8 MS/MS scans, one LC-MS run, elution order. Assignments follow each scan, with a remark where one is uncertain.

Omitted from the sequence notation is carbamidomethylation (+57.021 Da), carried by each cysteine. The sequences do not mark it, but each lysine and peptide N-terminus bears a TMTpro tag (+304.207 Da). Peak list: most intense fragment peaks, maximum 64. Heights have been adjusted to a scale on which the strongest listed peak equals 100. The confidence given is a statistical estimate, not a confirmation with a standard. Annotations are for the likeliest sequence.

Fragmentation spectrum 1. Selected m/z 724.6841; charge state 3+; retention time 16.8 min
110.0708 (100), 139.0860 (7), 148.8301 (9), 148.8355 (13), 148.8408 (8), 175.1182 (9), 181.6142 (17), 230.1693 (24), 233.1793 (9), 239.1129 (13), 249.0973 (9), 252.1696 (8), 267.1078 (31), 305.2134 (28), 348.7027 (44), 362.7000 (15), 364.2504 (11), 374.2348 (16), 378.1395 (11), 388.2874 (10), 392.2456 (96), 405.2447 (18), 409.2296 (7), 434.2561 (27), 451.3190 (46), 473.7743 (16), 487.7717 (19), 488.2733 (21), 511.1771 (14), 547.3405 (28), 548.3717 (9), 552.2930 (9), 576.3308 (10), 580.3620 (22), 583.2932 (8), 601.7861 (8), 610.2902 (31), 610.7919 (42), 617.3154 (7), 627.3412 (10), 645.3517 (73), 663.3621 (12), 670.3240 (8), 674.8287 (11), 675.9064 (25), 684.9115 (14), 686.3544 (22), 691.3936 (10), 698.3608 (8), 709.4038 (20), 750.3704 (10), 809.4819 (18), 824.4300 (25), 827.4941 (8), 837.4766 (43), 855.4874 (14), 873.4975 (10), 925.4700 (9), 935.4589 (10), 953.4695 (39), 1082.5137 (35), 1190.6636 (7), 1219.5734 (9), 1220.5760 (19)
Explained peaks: 451.3190 = y1 +K; 580.3620 = y2 +E; 709.4038 = y3 +E; 824.4300 = y4 +D; 1082.5137 = y6 +EE; 392.2456 = b1 +S; 576.3308 = b3 +PS; 953.4695 = b6 +S[Phospho]PI; 1219.5734 = b8 +HE; 610.2902 = b8++; 691.3936 = y3-H2O; 645.3517 = b4-H3PO4; 855.4874 = b6-H3PO4; 935.4589 = b6-H2O; 364.2504 = a1; 925.4700 = a6; 239.1129 = internal HE-CO; 249.0973 = internal HE-H2O; 267.1078 = internal HE; 378.1395 = internal S[Phospho]PI; 511.1771 = internal HEED; 110.0708 = immonium H; 305.2134 = tag ion; 610.7919 = b8++ isotope
Possible peptides:
  SPSS[Phospho]PIHEEDEEK (98%)
Source protein: E3 ubiquitin-protein ligase MGRN1 (MGRN1, O60291)
Precursor neutral mass: 2171.030 Da
Order not fixed by the main ion series: P2-S3, S4-I6

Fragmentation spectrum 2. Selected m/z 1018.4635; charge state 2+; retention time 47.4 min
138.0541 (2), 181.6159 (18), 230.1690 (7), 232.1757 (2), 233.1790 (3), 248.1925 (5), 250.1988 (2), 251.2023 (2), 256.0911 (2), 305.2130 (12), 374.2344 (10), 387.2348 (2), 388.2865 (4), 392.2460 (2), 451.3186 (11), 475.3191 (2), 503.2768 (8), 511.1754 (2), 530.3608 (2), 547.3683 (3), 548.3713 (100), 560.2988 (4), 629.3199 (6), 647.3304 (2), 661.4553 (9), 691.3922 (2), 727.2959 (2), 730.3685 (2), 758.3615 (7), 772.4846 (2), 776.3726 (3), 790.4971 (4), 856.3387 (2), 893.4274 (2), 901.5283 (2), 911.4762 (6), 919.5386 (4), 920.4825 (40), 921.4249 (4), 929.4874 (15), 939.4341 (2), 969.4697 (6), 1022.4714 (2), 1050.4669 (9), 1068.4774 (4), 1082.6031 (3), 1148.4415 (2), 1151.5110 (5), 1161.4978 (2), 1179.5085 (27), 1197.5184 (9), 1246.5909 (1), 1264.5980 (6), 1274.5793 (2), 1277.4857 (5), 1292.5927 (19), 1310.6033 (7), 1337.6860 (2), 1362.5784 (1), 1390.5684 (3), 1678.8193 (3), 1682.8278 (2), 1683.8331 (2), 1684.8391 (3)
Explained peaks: 451.3186 = y1 +K; 548.3713 = y2 +P; 661.4553 = y3 +I; 790.4971 = y4 +E; 919.5386 = y5 +E; 1082.6031 = y6 +Y; 530.3608 = y2-H2O; 772.4846 = y4-H2O; 901.5283 = y5-H2O; 1337.6860 = y9-H3PO4; 503.2768 = b2-H3PO4; 560.2988 = b3-H3PO4; 727.2959 = b4-H3PO4; 856.3387 = b5-H3PO4; 1148.4415 = b7-H3PO4; 1277.4857 = b8-H3PO4; 1390.5684 = b9-H3PO4; 969.4697 = precursor-H3PO4++; 305.2130 = tag ion
Possible peptides:
  S[Phospho]EGS[Phospho]EYEEIPK (45%)
  S[Phospho]EGS[Phospho]EYEELPK (45%)
  S[Phospho]EGSEY[Phospho]EEIPK (5%)
Precursor neutral mass: 2034.912 Da

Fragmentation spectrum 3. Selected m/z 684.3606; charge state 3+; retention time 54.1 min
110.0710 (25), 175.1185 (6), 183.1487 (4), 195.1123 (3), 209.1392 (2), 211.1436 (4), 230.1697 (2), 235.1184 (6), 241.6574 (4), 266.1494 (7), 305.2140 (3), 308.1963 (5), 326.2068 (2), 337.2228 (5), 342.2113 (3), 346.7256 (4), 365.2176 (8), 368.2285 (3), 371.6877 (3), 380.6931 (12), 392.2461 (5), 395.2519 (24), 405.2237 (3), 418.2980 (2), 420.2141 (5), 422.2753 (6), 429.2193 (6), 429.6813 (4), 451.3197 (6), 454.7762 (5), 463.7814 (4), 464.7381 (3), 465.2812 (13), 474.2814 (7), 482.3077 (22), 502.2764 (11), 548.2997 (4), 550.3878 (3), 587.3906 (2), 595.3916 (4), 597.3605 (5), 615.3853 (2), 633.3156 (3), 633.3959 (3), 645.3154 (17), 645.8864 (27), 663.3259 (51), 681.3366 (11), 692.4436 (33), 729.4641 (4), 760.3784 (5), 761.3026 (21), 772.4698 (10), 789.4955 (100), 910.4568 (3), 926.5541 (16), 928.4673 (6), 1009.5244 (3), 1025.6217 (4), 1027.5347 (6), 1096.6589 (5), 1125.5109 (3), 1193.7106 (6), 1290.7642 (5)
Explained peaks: 175.1185 = y1 +R; 482.3077 = y4 +PPL; 241.6574 = y4++; 595.3916 = y5 +L; 692.4436 = y6 +P; 346.7256 = y6++; 789.4955 = y7 +P; 395.2519 = y7++; 926.5541 = y8 +H; 463.7814 = y8++; 1025.6217 = y9 +V; 1096.6589 = y10 +A; 1193.7106 = y11 +P; 597.3605 = y11++; 1290.7642 = y12 +P; 645.8864 = y12++; 392.2461 = b1 +S; 761.3026 = b4 +SS[Phospho]D; 1125.5109 = b8; 368.2285 = y3-NH3; 465.2812 = y4-NH3; 772.4698 = y7-NH3; 548.2997 = b3-H3PO4; 663.3259 = b4-H3PO4; 760.3784 = b5-H3PO4; 928.4673 = b7-H3PO4; 1027.5347 = b8-H3PO4; 183.1487 = internal PL-CO; 195.1123 = internal PP; 211.1436 = internal PL; 235.1184 = internal HP; 266.1494 = internal PPA; 308.1963 = internal PPL; 365.2176 = internal PPAV; 405.2237 = internal PAVH; 502.2764 = internal PPAVH; 615.3853 = internal PPLPPL; 110.0710 = immonium H; 305.2140 = tag ion
Possible peptides:
  SSS[Phospho]DPPAVHPPLPPLR (55%)
  SS[Phospho]SDPPAVHPPLPPLR (40%)
  S[Phospho]SSDPPAVHPPLPPLR (5%)
Too few site-determining ions to place the modification firmly.
Source protein: Arf-GAP with SH3 domain, ANK repeat and PH domain-containing protein 2 (ASAP2, O43150)
Precursor neutral mass: 2050.060 Da

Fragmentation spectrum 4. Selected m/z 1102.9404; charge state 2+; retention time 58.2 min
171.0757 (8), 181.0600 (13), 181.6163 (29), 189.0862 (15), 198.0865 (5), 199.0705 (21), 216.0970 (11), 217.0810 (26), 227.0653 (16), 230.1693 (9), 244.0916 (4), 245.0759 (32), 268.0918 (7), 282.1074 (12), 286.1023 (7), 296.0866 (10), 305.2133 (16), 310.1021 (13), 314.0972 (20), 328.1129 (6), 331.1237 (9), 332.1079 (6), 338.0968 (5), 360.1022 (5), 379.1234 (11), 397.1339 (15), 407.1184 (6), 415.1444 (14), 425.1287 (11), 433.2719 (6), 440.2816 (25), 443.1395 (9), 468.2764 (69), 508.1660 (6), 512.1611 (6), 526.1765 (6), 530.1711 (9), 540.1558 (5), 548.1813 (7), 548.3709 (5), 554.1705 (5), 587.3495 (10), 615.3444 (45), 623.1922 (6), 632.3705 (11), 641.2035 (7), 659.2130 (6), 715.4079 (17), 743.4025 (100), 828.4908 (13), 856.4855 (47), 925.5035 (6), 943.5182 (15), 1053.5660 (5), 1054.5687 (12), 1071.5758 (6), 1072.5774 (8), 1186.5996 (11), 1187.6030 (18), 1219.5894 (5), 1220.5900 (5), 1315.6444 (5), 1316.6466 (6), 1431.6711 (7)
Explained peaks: 468.2764 = b1 +Y; 615.3444 = b2 +F; 743.4025 = b3 +Q; 856.4855 = b4 +I; 943.5182 = b5 +S; 1071.5758 = b6 +Q; 1186.5996 = b7 +D; 1315.6444 = b8 +E; 245.0759 = y2-H2O; 332.1079 = y3-H3PO4; 548.1813 = y5-H3PO4; 925.5035 = b5-H2O; 1053.5660 = b6-H2O; 440.2816 = a1; 587.3495 = a2; 715.4079 = a3; 828.4908 = a4; 189.0862 = internal ES-CO; 198.0865 = internal SQ-H2O; 199.0705 = internal ES-H2O; 216.0970 = internal SQ; 217.0810 = internal ES; 244.0916 = internal QD; 331.1237 = internal SQD; 360.1022 = internal DED; 305.2133 = tag ion; 1316.6466 = b8 isotope
Possible peptides:
  YFQISQDEDESES[Phospho]ED (60%)
  YFQISQDEDES[Phospho]ESED (40%)
Too few site-determining ions to place the modification firmly.
Source protein: Ribosomal protein eL22-like (RPL22L1, Q6P5R6)
Precursor neutral mass: 2203.866 Da

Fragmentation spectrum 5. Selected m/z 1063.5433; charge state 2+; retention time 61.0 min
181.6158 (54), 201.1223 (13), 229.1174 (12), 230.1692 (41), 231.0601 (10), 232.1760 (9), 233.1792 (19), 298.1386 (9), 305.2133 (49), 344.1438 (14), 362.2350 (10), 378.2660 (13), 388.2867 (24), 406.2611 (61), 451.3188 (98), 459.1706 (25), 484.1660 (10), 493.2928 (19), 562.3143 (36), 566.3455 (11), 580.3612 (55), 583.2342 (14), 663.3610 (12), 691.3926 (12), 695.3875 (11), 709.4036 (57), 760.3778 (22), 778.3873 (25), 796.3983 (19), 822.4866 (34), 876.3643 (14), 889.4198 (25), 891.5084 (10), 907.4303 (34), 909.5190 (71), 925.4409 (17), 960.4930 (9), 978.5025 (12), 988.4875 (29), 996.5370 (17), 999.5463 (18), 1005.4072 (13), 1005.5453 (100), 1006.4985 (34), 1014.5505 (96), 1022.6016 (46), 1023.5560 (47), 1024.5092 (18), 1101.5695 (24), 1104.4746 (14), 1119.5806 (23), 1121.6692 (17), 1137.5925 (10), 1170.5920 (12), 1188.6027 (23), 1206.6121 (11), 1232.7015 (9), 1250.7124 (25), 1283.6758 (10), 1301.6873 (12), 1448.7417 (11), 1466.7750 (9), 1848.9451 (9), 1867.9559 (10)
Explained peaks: 451.3188 = y1 +K; 580.3612 = y2 +E; 709.4036 = y3 +E; 822.4866 = y4 +L; 909.5190 = y5 +S; 1022.6016 = y6 +L; 1121.6692 = y7 +V; 1250.7124 = y8 +E; 1466.7750 = y10 +TD; 406.2611 = b1 +T; 493.2928 = b2 +S; 876.3643 = b5 +S[Phospho]TD; 1005.4072 = b6 +E; 1104.4746 = b7 +V; 691.3926 = y3-H2O; 891.5084 = y5-H2O; 1232.7015 = y8-H2O; 562.3143 = b3-H3PO4; 663.3610 = b4-H3PO4; 778.3873 = b5-H3PO4; 907.4303 = b6-H3PO4; 1006.4985 = b7-H3PO4; 1119.5806 = b8-H3PO4; 1206.6121 = b9-H3PO4; 1448.7417 = b11-H3PO4; 378.2660 = a1; 1014.5505 = precursor-H3PO4++; 201.1223 = internal LS; 229.1174 = internal EV; 344.1438 = internal DEV; 305.2133 = tag ion
Possible peptides:
  TSS[Phospho]TDEVLSLEEK (95%)
Source protein: Isoform E47 of Transcription factor E2-alpha (TCF3, P15923-2)
Precursor neutral mass: 2125.072 Da
Order not fixed by the main ion series: T4-D5

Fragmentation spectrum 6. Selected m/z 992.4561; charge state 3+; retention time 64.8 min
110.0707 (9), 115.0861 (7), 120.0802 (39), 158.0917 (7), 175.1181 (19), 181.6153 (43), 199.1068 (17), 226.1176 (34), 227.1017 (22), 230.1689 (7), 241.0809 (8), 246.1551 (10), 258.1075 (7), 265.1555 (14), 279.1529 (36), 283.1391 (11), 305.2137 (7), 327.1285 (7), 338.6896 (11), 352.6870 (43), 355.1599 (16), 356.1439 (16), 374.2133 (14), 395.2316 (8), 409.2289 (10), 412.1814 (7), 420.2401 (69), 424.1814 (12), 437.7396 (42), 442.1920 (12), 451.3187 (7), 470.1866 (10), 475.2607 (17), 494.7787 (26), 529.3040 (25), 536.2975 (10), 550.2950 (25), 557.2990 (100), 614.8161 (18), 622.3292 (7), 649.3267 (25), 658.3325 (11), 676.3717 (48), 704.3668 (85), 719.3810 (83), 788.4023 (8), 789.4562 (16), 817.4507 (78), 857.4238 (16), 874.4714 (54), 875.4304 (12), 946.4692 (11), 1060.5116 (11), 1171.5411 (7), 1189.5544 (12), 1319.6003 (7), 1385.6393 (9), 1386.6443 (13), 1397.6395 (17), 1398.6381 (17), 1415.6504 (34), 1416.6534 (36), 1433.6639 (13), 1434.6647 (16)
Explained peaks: 175.1181 = y1 +R; 246.1551 = y2 +A; 374.2133 = y3 +Q; 475.2607 = y4 +T; 622.3292 = y5 +F; 719.3810 = y6 +P; 420.2401 = b1 +D; 557.2990 = b2 +H; 279.1529 = b2++; 704.3668 = b3 +F; 352.6870 = b3++; 817.4507 = b4 +L; 409.2289 = b4++; 874.4714 = b5 +G; 437.7396 = b5++; 550.2950 = b7++ +PQ; 614.8161 = b8++ +E; 658.3325 = b9++ +S; 158.0917 = y1-NH3; 788.4023 = y7-H3PO4; 875.4304 = y8-H3PO4; 946.4692 = y9-H3PO4; 1060.5116 = y10-H3PO4; 1189.5544 = y11-H3PO4; 1415.6504 = y13-H3PO4; 649.3267 = b9-H2O++; 529.3040 = a2; 676.3717 = a3; 789.4562 = a4; 199.1068 = internal PE-CO; 226.1176 = internal PQ; 227.1017 = internal PE; 258.1075 = internal QE; 283.1391 = internal GPQ; 355.1599 = internal PQE; 356.1439 = internal PEE; 412.1814 = internal GPQE; 442.1920 = internal PQES; 470.1866 = internal PEEN; 110.0707 = immonium H; 120.0802 = immonium F; 305.2137 = tag ion; 1416.6534 = y13-H3PO4 isotope
Possible peptides:
  DHFLGPQESFPEENASS[Phospho]PFTQAR (95%)
Source protein: Protein unc-13 homolog B (UNC13B, O14795)
Precursor neutral mass: 2974.346 Da
Order not fixed by the main ion series: P6-Q7, F10-S17

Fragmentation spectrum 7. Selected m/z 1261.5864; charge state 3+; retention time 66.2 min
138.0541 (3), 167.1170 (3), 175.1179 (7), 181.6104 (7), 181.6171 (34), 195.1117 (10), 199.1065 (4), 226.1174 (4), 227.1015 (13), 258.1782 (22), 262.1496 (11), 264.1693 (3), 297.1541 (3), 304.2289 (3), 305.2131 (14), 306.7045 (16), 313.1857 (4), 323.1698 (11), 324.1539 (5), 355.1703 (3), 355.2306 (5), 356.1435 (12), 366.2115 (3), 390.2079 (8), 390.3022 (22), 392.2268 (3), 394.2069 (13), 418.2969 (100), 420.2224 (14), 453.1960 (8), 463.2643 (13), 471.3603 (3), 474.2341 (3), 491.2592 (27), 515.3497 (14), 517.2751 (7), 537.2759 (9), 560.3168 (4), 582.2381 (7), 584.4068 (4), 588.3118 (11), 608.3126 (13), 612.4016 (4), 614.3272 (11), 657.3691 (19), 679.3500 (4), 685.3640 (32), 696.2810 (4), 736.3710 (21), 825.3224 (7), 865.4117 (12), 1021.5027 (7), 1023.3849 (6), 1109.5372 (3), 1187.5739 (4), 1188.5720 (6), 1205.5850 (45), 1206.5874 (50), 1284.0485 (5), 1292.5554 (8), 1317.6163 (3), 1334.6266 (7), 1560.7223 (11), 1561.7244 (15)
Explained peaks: 175.1179 = y1 +R; 262.1496 = y2 +S; 390.2079 = y3 +Q; 537.2759 = y4 +F; 608.3126 = y5 +A; 679.3500 = y6 +A; 736.3710 = y7 +G; 865.4117 = y8 +E; 1021.5027 = y10 +GV; 1205.5850 = y12 +PS; 1334.6266 = y13 +E; 1560.7223 = y15 +PE; 418.2969 = b1 +L; 515.3497 = b2 +P; 612.4016 = b3 +P; 474.2341 = y9-NH3++; 1187.5739 = y12-H2O; 390.3022 = a1; 584.4068 = a3; 167.1170 = internal PP-CO; 195.1117 = internal PP; 199.1065 = internal PE-CO; 226.1174 = internal PQ; 227.1015 = internal PE; 297.1541 = internal PQA; 323.1698 = internal PPQ; 324.1539 = internal PPE; 356.1435 = internal PEE; 394.2069 = internal PPQA; 420.2224 = internal PPPQ; 453.1960 = internal PPEE; 491.2592 = internal PPPQA; 517.2751 = internal PPPPQ; 582.2381 = internal PPEEE; 588.3118 = internal PPPPQA; 614.3272 = internal PPPPPQ; 696.2810 = internal PPEEEN; 305.2131 = tag ion; 1206.5874 = y12 isotope; 1561.7244 = y15 isotope
Possible peptides:
  LPPPPPQAPPEEENES[Phospho]EPEEPSGVEGAAFQSR (90%)
Source protein: Lysine-specific histone demethylase 1A (KDM1A, O60341)
Precursor neutral mass: 3781.737 Da
Order not fixed by the main ion series: P4-E17, P18-E19, P21-S22, G23-V24

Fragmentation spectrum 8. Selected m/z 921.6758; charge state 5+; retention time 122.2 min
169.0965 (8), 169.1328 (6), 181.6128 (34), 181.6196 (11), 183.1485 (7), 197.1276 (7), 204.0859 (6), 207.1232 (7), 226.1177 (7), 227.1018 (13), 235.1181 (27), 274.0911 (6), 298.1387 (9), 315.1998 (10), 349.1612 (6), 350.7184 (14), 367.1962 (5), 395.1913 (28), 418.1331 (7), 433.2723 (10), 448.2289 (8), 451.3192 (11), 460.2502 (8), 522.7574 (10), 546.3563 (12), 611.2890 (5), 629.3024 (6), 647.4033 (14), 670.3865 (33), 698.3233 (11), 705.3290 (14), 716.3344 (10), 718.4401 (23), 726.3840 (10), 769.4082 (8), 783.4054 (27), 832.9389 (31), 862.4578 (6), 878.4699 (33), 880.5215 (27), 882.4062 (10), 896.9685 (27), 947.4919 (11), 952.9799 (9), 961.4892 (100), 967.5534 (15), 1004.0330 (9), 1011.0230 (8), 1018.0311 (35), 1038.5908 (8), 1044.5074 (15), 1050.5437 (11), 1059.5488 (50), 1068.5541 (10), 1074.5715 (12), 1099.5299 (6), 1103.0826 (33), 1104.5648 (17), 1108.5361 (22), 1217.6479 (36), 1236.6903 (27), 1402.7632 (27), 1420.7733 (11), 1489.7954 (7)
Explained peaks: 460.2502 = y4; 670.3865 = y6 +PL; 880.5215 = y8 +PL; 967.5534 = y9 +S; 1038.5908 = y10 +A; 1236.6903 = y12 +PT; 1108.5361 = y21++; 433.2723 = b1 +Q; 546.3563 = b2 +L; 647.4033 = b3 +T; 718.4401 = b4 +A; 878.4699 = b5 +C; 1104.5648 = b7 +PE; 1217.6479 = b8 +L; 726.3840 = b10++ +PH; 783.4054 = b11++ +N; 832.9389 = b12++ +V; 896.9685 = b13++ +Q; 961.4892 = b14++ +E; 1018.0311 = b15++ +I; 1074.5715 = b16++ +L; 1103.0826 = b17++ +G; 1402.7632 = y14-H3PO4; 1489.7954 = y15-H3PO4; 862.4578 = y17-H3PO4++; 1011.0230 = y20-H3PO4++; 1059.5488 = y21-H3PO4++; 1099.5299 = y21-H2O++; 952.9799 = b14-NH3++; 169.0965 = internal AP; 207.1232 = internal PH-CO; 227.1018 = internal PE; 235.1181 = internal PH; 298.1387 = internal PAE; 349.1612 = internal PHN; 395.1913 = internal PPAE; 448.2289 = internal PHNV; 629.3024 = internal PPAEPH; 705.3290 = internal PHNVQE
Possible peptides:
  QLTACPELPHNVQEILGLAPPAEPHSPS[Phospho]PTASPLPLSPTR (55%)
  QLTACPELPHNVQEILGLAPPAEPHS[Phospho]PSPTASPLPLSPTR (45%)
Too few site-determining ions to place the modification firmly.
Source protein: TBC1 domain family member 17 (TBC1D17, Q9HA65)
Precursor neutral mass: 4603.343 Da

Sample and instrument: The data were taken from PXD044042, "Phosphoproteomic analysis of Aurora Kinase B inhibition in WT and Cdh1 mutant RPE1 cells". Organism(s): Homo sapiens. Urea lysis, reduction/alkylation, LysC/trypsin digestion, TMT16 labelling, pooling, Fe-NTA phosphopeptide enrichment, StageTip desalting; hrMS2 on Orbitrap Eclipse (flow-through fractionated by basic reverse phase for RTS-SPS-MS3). The sample: strain: RPE1; material: cells; tmt mix: wild type and Cdh1 mutant, barasertib and untreated. Digestion was done with trypsin. Acquisition details: instrument Orbitrap Eclipse, fragmentation HCD.